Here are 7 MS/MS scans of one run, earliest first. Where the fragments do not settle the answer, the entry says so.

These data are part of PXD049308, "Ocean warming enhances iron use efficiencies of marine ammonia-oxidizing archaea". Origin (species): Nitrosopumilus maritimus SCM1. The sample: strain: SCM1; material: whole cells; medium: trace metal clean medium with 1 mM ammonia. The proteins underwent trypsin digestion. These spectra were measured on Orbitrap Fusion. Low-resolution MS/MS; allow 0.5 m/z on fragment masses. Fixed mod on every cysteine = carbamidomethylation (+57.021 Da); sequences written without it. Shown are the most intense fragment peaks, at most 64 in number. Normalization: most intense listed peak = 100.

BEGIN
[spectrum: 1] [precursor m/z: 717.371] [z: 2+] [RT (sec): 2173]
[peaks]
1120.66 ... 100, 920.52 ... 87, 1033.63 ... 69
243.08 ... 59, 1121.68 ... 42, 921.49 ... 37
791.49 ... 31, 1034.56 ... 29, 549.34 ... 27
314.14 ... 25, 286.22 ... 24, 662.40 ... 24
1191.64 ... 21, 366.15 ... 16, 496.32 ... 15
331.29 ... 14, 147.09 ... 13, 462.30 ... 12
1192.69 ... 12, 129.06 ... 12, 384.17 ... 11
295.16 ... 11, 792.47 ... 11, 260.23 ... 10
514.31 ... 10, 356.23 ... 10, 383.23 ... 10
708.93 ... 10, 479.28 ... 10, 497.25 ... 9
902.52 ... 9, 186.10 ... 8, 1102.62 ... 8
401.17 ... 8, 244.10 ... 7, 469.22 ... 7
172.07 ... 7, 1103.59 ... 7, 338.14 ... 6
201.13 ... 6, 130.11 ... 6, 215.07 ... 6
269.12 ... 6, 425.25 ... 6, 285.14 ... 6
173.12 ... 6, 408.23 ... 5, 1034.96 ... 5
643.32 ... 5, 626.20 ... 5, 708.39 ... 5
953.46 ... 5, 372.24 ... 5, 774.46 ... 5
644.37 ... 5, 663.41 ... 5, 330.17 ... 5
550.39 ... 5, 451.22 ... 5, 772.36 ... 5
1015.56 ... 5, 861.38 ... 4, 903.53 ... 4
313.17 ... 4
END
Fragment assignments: y1 +K = 147.09, y2 +L = 260.23, y3 +A = 331.29, y4 +M = 462.30, y5 +S = 549.34, y6 +L = 662.40, y7 +E = 791.49, y8 +E = 920.52, y9 +L = 1033.63, y10 +S = 1120.66, y11 +A = 1191.64, b2 +AG = 129.06, b3 +N = 243.08, b4 +A = 314.14, b5 +S = 401.17, b6 +L = 514.31, b7 +E = 643.32, b8 +E = 772.36, y3-H2O = 313.17, y7-NH3 = 774.46, y8-H2O = 902.52, y9-H2O = 1015.56, y10-H2O = 1102.62, b5-H2O = 383.23, b5-NH3 = 384.17, b6-H2O = 496.32, a3 = 215.07, a4 = 286.22, precursor-H2O^2+ = 708.39, y5 isotope = 550.39, y6 isotope = 663.41, y7 isotope = 792.47, y8 isotope = 921.49, y9 isotope = 1034.56, y10 isotope = 1121.68, y11 isotope = 1192.69
Best match: AGNASLEELSMALK
ID confidence: high, 99%

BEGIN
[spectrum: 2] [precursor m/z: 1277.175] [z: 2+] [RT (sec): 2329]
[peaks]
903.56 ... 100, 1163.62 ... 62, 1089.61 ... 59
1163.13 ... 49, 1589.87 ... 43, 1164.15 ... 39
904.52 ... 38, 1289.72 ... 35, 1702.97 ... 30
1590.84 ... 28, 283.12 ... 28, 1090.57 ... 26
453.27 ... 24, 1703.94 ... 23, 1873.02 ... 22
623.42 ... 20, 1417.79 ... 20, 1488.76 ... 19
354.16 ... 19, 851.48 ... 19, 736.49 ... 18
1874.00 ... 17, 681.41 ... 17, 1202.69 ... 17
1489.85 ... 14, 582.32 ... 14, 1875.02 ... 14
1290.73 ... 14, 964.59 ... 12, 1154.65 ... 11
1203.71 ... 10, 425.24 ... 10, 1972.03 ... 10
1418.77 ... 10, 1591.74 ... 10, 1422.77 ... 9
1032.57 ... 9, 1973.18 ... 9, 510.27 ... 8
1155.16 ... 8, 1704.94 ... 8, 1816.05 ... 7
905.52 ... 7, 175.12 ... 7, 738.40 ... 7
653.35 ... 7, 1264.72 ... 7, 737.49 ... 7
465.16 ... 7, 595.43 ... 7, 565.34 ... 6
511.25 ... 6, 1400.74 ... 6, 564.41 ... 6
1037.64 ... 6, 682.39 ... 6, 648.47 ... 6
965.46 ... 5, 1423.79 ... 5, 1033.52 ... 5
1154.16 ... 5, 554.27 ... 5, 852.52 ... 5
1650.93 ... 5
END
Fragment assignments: y1 +R = 175.12, y5 = 648.47, y8 +PGT = 903.56, y9 +E = 1032.57, y10 +G = 1089.61, y11 +I = 1202.69, y12 +S = 1289.72, y13 +Q = 1417.79, y14 +A = 1488.76, y15 +T = 1589.87, y16 +I = 1702.97, y17 +I = 1816.05, y18 +G = 1873.02, y19 +V = 1972.03, y23^2+ = 1163.62, b6 = 582.32, b7 +V = 681.41, b8 +G = 738.40, b9 +I = 851.48, b10 +I = 964.59, b13 +TAQ = 1264.72, b17 = 1650.93, y13-NH3 = 1400.74, y23-H2O^2+ = 1154.16, b6-H2O = 564.41, b6-NH3 = 565.34, a6 = 554.27, a7 = 653.35, a11 = 1037.64, b7 isotope = 682.39, b9 isotope = 852.52, y8 isotope = 904.52, b10 isotope = 965.46, y9 isotope = 1033.52, y10 isotope = 1090.57, y11 isotope = 1203.71, y12 isotope = 1290.73, y13 isotope = 1418.77, y14 isotope = 1489.85, y15 isotope = 1590.84, y16 isotope = 1703.94, y18 isotope = 1874.00, y19 isotope = 1973.18
Best match: VEPGQAVGIITAQSIGEPGTQMTLR
ID confidence: high, 99%

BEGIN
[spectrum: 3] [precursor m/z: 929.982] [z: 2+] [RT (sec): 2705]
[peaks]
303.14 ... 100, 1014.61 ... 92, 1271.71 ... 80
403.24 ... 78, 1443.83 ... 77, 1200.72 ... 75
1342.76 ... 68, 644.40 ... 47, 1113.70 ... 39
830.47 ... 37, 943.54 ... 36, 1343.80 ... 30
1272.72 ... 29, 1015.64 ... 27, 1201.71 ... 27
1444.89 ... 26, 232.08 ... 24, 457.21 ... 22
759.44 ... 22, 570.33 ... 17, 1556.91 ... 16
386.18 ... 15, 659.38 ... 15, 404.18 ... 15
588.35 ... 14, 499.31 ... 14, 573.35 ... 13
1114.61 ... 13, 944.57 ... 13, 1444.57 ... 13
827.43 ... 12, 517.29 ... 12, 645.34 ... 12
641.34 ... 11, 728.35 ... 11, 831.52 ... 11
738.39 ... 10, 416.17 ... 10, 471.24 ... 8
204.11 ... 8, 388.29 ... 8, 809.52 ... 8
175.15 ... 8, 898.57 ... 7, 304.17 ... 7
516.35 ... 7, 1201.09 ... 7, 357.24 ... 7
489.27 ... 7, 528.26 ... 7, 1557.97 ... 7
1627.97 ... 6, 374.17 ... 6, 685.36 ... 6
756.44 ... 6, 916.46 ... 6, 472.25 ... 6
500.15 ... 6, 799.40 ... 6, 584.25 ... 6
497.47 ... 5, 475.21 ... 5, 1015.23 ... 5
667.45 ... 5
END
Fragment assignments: y1 +R = 175.15, y3 +PM = 403.24, y4 +I = 516.35, y5 +G = 573.35, y6 +A = 644.40, y7 +D = 759.44, y8 +A = 830.47, y9 +L = 943.54, y10 +A = 1014.61, y11 +V = 1113.70, y12 +S = 1200.72, y13 +A = 1271.71, y14 +A = 1342.76, y15 +T = 1443.83, y16 +L = 1556.91, y17 +A = 1627.97, b2 +CA = 232.08, b3 +A = 303.14, b4 +L = 416.17, b5 +T = 517.29, b6 +A = 588.35, b7 +A = 659.38, b10 +SVA = 916.46, y3-NH3 = 386.18, b6-H2O = 570.33, b7-H2O = 641.34, b8-H2O = 728.35, b9-H2O = 827.43, b10-H2O = 898.57, a2 = 204.11, a4 = 388.29, a5 = 489.27, b5-H2O or y4-NH3 = 499.31, y3 isotope = 404.18, y6 isotope = 645.34, y8 isotope = 831.52, y9 isotope = 944.57, y11 isotope = 1114.61, y13 isotope = 1272.72, y16 isotope = 1557.97
Best match: CAALTAASVALADAGIPMR
ID confidence: high, 99%

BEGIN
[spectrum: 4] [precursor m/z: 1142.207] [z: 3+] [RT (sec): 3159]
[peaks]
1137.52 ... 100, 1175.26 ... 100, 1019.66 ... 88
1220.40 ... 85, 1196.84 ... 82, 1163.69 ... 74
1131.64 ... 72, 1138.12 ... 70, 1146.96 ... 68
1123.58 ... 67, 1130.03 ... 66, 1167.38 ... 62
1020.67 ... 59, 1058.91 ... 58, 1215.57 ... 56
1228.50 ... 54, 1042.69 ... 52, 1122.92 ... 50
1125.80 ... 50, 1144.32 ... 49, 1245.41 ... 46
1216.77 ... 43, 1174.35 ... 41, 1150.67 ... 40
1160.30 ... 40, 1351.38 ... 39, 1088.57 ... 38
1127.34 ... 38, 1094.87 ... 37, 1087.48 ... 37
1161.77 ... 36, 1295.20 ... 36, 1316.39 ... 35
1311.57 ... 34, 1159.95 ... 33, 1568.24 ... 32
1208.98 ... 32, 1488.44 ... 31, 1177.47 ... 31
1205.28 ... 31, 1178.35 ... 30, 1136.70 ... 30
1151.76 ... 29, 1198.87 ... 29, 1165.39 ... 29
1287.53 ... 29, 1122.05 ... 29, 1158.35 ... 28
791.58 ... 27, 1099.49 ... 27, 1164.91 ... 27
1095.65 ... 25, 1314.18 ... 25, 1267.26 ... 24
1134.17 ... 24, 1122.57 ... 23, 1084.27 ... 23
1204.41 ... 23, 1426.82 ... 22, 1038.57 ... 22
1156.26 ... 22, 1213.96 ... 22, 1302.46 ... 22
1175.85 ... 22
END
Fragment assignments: y7 = 791.58, y9 +PM = 1019.66, y10 +M = 1150.67, y12 +EF = 1426.82, y30^3+ = 1099.49, b21^2+ = 1138.12, y9 isotope = 1020.67, y10 isotope = 1151.76
Best match: EQGAGDQGLMFGYATNETQEFMPMPILLAHK
ID confidence: low, 60%

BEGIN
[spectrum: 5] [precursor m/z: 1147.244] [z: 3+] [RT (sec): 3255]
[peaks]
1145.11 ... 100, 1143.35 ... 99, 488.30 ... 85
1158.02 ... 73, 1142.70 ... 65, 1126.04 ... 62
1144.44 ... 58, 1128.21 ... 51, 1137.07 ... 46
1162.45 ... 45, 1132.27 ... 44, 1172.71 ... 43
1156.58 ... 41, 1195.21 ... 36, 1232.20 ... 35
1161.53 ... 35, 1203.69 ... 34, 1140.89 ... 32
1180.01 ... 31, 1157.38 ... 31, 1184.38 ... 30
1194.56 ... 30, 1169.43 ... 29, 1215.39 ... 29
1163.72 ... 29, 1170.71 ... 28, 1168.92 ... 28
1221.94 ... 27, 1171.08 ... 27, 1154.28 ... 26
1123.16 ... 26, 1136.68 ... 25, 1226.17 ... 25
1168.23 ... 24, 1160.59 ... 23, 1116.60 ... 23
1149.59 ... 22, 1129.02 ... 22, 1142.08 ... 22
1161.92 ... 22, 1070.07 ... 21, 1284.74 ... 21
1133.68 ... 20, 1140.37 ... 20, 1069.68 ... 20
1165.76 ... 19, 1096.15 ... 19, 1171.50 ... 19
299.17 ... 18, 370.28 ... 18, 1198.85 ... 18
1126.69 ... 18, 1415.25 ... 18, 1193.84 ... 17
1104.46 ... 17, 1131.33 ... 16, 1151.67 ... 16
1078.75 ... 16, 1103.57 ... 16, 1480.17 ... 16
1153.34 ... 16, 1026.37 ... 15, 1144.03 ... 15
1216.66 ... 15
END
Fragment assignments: y4 = 488.30, y10 = 1103.57, y11 +L = 1216.66, b3 +LNA = 299.17, b4 +A = 370.28, b11 = 1170.71, b21^2+ = 1169.43, y19-H2O^2+ = 1070.07, y20-H2O^2+ = 1126.69, b22-H2O^2+ = 1203.69
Best match: LNAALETCPAEIQDKDILDILSDINSVPEDK
ID confidence: low, 60%

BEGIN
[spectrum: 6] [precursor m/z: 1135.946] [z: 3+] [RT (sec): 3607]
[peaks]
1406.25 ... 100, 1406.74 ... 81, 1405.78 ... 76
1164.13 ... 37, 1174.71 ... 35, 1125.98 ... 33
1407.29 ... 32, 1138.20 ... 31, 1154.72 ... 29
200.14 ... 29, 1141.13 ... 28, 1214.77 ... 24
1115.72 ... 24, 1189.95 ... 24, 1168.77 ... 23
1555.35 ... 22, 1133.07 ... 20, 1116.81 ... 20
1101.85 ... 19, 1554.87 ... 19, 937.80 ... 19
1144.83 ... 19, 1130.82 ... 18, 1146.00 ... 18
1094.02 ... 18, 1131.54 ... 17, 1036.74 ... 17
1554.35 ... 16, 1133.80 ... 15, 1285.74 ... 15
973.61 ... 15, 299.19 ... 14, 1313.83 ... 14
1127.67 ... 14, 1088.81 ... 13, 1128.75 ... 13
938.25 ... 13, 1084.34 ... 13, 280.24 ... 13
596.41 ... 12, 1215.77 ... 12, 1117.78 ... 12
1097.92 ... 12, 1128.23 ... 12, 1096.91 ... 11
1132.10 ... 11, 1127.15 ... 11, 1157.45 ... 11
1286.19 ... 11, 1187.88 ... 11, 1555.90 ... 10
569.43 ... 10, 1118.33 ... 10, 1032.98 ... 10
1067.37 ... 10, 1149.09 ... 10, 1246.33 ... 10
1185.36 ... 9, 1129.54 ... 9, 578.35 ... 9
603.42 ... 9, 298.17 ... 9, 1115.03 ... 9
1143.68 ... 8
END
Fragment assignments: y5 = 569.43, y27^2+ = 1405.78, y27^3+ = 937.80, y30^2+ +PTV = 1554.35, y30^3+ = 1036.74, b2 +AQ = 200.14, b3 +V = 299.19, b6 +PTV = 596.41, b23^2+ = 1131.54, y10-H2O = 1127.67, b6-H2O = 578.35, b11-H2O = 973.61
Best match: AQVPTVPGSPGLVDTAEEAEKIANEIGYPVLLK
ID confidence: low, 60%

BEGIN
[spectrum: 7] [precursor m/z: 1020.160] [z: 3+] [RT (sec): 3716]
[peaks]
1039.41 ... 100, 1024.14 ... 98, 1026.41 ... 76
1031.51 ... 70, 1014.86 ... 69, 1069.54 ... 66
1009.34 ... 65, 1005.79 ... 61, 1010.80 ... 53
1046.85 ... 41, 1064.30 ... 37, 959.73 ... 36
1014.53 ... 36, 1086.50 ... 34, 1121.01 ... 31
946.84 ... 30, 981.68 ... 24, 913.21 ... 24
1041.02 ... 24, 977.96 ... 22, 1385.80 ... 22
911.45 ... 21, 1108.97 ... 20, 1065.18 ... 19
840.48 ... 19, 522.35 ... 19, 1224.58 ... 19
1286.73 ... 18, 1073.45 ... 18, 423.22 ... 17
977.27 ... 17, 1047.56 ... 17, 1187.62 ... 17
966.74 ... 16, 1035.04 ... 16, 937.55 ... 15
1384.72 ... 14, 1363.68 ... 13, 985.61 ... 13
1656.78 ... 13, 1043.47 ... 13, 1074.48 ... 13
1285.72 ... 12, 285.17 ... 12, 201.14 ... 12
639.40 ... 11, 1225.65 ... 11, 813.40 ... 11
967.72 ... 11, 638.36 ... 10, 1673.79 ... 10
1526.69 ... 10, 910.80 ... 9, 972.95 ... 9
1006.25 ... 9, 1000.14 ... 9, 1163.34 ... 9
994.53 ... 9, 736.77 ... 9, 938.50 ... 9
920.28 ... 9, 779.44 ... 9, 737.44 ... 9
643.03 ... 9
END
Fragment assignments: y3 +FTR = 423.22, y4 +V = 522.35, y7 +TGV = 779.44, y9 +SA = 937.55, y12 +GDD = 1224.58, y15 +GNM = 1526.69, y16 +F = 1673.79, b13 = 1286.73, b14 +V = 1385.80, b19^2+ = 946.84, y16-NH3 = 1656.78, y20-H2O^2+ = 1043.47, y25-H2O^2+ = 1285.72, a2 = 201.14, precursor-H2O^3+ = 1014.53, y12 isotope = 1225.65
Best match: DIANGTAVNVVTMVFGNMGDDSATGVVFTR
ID confidence: fairly high, 90%